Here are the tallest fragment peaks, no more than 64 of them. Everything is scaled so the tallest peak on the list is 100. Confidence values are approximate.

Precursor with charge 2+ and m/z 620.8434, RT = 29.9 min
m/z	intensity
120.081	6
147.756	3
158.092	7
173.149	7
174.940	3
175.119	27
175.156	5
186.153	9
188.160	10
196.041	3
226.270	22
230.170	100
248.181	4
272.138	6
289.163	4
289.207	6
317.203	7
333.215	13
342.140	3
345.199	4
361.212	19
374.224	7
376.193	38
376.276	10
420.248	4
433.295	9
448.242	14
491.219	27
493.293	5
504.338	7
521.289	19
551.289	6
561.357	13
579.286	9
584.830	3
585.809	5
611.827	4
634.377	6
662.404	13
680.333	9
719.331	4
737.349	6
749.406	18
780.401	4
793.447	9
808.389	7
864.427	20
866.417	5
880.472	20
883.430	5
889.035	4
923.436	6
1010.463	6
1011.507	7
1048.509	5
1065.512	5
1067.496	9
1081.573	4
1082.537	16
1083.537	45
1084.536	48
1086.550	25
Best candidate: (tmt)-MSMTGAGK(tmt) (prob. 0.99)
Mods: a TMT 6/10/11-plex tag on the N-terminus and a TMT 6/10/11-plex tag on K8 | Error: +0.1 ppm | Matched intensity: 36% | Bond coverage: 7 of 7 | Protein: Histone-lysine N-methyltransferase EHMT2 (EHMT2, Q96KQ7) | Location: 132-139 | Observed mass: 1239.672 Da | Order not shown by the fragments: none
Explained peaks:
120.081	6	?
147.756	3	?
158.092	7	?
173.149	7	?
174.940	3	?
175.119	27	?
175.156	5	?
186.153	9	?
188.160	10	?
196.041	3	?
226.270	22	?
230.170	100	intact tag
248.181	4	?
272.138	6	?
289.163	4	?
289.207	6	?
317.203	7	?
333.215	13	a1
342.140	3	?
345.199	4	?
361.212	19	b1
374.224	7	?
376.193	38	?
376.276	10	y1
420.248	4	a2
433.295	9	y2
448.242	14	b2
491.219	27	?
493.293	5	?
504.338	7	y3
521.289	19	?
551.289	6	a3
561.357	13	y4
579.286	9	b3
584.830	3	?
585.809	5	?
611.827	4	?
634.377	6	?
662.404	13	y5
680.333	9	b4
719.331	4	?
737.349	6	b5
749.406	18	?
780.401	4	a6
793.447	9	y6
808.389	7	b6
864.427	20	?
866.417	5	?
880.472	20	y7
883.430	5	?
889.035	4	?
923.436	6	?
1010.463	6	?
1011.507	7	?
1048.509	5	?
1065.512	5	?
1067.496	9	?
1081.573	4	?
1082.537	16	?
1083.537	45	?
1084.536	48	?
1086.550	25	?

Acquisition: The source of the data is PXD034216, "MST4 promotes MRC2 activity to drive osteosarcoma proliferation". The specimen is from Homo sapiens. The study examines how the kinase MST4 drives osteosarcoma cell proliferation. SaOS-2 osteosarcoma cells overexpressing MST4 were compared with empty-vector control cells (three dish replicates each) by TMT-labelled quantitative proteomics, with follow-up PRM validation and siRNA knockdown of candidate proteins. Sample conditions: strain: SaOS-2; material: osteosarcoma cells; tmt mix: MST4 overexpression and empty vector control, three replicates each. Proteolytic enzyme: trypsin. Instrument = Orbitrap Fusion; fragmentation = HCD.